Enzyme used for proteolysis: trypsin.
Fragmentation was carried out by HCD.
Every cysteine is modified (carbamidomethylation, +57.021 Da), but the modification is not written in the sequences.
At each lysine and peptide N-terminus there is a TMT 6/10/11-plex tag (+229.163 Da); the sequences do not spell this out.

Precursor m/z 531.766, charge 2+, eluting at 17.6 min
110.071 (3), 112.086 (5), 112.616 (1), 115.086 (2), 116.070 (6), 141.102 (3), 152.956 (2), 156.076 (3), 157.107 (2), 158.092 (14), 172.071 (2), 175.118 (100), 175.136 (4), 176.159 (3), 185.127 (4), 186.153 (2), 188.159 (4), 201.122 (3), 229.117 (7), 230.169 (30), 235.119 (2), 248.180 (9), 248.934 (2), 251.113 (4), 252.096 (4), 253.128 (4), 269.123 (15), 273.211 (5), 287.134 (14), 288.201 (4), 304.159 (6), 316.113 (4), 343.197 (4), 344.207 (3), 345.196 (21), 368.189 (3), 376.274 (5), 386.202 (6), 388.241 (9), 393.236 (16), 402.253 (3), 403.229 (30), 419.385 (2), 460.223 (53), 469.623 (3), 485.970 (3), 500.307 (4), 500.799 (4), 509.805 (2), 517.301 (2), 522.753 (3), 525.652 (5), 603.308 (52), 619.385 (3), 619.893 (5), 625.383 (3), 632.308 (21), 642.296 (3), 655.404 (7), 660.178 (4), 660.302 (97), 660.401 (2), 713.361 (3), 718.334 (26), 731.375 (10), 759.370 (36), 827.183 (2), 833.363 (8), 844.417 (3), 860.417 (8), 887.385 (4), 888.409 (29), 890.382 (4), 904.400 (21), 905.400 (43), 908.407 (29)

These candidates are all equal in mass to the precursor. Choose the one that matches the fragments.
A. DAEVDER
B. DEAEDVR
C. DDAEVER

Option C. Matched b and y ions by option: 6 for A, 4 for B and 10 for C.

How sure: fairly high
Annotation:
175.118: y1
660.302: b4
460.223: b2
603.308: y5
759.370: b5
403.229: y3
230.169: tag ion
888.409: b6
718.334: y6
632.308: a4
345.196: b1
287.134: y2-NH3
158.092: y1-NH3
731.375: a5
860.417: a6
229.117: internal EV
386.202: y3-NH3
304.159: y2
112.086: R-NH3 immonium
316.113: internal DAE
642.296: b4-H2O
201.122: internal EV-CO
157.107: y1-H2O